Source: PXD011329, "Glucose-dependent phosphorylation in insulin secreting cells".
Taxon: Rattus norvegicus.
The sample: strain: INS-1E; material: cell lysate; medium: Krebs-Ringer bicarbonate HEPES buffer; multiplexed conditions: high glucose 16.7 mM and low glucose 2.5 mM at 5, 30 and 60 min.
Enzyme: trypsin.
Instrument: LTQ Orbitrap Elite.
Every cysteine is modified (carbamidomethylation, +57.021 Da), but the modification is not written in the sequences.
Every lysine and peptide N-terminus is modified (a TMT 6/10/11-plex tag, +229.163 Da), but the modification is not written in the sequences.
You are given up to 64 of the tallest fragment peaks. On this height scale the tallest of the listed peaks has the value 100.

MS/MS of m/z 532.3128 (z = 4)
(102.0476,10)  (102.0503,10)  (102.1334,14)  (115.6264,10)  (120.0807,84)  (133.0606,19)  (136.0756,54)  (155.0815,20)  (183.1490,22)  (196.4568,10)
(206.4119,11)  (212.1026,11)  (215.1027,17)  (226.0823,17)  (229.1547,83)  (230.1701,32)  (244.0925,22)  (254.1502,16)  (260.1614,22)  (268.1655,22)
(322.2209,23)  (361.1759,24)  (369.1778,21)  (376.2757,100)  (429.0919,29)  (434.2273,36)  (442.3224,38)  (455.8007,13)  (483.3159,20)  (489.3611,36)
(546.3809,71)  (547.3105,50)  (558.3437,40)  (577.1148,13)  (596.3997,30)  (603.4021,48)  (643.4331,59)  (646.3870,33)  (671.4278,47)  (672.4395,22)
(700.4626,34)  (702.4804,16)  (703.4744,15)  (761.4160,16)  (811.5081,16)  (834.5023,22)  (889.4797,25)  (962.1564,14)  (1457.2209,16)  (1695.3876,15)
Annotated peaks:
376.2757 → y1 +K
489.3611 → y2 +I
546.3809 → y3 +G
643.4331 → y4 +P
322.2209 → y4²⁺
700.4626 → y5 +G
455.8007 → y7²⁺ +PL
434.2273 → b2 +M[+15.9949]G
547.3105 → b3 +L
646.3870 → b4 +V
761.4160 → b5 +D
483.3159 → b3-CH4SO
212.1026 → GPG internal
268.1655 → PLG internal
230.1701 → intact tag
Possible peptides:
- M[+15.9949]GLVDQLVDPLGPGIK (99%)
PTMs: oxidation on M1
Precursor mass error: -0.1 ppm
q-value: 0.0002
Neutral mass: 2125.222 Da
Residues the ladder does not order: M1-G2, Q6-D9, P10-L11